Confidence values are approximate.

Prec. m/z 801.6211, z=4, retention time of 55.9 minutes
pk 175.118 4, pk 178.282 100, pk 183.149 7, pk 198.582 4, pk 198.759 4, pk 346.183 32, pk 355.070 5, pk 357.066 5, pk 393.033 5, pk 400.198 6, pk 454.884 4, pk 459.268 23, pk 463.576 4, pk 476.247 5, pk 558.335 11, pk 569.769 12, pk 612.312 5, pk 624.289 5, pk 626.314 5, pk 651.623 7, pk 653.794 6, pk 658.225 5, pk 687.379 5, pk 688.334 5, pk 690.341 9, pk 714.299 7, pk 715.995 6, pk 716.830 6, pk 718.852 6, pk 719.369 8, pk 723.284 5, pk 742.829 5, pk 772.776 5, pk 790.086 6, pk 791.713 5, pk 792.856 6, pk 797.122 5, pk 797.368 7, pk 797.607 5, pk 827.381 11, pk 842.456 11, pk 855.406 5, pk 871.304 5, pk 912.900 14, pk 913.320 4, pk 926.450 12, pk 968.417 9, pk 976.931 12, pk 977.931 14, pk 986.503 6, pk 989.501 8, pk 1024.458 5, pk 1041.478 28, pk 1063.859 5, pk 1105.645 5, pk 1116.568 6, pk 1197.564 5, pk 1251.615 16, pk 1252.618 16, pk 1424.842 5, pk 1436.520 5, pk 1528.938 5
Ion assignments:
175.118	y1
346.183	y3
459.268	y4
558.335	y5
687.379	y6
986.503	y9
624.289	y11^2
912.900	y18^2
976.931	y19^2
714.299	b5
827.381	b6
926.450	b7
1041.478	b8
569.769	b9^2
1251.615	b10
626.314	b10^2
690.341	b11^2
718.852	b12^2
968.417	y19-NH3^2
1024.458	b8-NH3
797.122	precursor-H2O^4
797.368	precursor-NH3^4
1252.618	b10 M+1
Possible sequences:
1. WHDQFIVDPIQGGAGTSM[Oxidation]NM[Oxidation]NANEVIGNR [confident]
Molecular formula: C135H207N41O46S2 | Calculated monoisotopic mass: 3202.4560 Da | Precursor error: -0.2 ppm | Matched intensity: 45% | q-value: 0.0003 | Observed mass: 3202.455 Da | Order taken from the database: W1-F5, G13-M18, N19-M20, N21-N23, G27-N28

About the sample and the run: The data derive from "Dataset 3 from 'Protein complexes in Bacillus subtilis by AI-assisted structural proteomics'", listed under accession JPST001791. Source species: Bacillus subtilis subsp. subtilis str. 168. Enzyme: trypsin. Mass spectrometer used: Orbitrap Fusion Lumos.